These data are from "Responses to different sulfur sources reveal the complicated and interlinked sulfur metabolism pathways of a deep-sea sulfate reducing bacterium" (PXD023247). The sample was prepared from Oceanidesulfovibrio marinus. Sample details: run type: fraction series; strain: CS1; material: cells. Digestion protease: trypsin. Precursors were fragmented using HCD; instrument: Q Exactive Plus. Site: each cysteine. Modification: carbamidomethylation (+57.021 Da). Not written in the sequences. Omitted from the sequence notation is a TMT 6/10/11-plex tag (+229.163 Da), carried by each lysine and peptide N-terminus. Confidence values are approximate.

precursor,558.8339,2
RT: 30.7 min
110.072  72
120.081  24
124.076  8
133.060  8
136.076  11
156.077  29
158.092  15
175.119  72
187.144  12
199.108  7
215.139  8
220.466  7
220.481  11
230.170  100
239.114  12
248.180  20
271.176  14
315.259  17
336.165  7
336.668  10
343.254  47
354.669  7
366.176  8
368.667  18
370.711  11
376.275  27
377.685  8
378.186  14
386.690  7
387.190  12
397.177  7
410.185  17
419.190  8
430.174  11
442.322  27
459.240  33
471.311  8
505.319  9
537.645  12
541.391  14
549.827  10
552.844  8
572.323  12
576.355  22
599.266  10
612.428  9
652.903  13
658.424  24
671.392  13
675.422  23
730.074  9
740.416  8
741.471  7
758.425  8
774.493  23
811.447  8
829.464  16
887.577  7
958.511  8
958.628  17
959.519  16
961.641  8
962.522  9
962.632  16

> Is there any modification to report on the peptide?
Nope.

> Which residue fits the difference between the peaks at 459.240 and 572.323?
That is a gap of 113.083, so it matches leucine or isoleucine (L/I) (residue mass 113.084).

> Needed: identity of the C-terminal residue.
The residue is arginine (R).

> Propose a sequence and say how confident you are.
GGDLVSALR (near certain, 99%)

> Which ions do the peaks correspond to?
175.119 is y1 | 658.424 is y6 | 459.240 is b3 | 572.323 is b4 | 671.392 is b5 | 758.425 is b6 | 829.464 is b7 | 158.092 is y1-NH3 | 271.176 is y2-NH3 | 740.416 is b6-H2O | 811.447 is b7-H2O | 549.827 is prec-H2O 2+ | 230.170 is whole tag